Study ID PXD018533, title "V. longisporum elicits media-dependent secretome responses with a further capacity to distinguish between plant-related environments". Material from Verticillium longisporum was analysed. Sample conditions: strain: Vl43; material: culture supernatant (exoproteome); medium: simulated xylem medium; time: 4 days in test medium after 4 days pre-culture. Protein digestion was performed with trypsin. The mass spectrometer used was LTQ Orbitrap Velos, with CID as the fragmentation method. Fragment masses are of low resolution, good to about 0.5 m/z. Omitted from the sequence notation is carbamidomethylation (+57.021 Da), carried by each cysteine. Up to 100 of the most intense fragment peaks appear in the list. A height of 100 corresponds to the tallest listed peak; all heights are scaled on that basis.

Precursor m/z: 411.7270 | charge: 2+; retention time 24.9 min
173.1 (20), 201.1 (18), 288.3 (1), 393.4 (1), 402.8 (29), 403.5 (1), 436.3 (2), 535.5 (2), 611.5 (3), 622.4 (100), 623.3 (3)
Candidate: TVSVNFR (prob. 0.98)
Modified residues: none; Elemental formula: C36H59N11O11; Monoisotopic mass: 821.4396 Da; Observed mass: 821.439 Da; Order taken from the database: T1-V2, N5-R7
Ions assigned: 173.1 a2, 201.1 b2, 288.3 b3, 402.8 precursor-18^2, 436.3 y3, 622.4 y5, 623.3 y5 isotope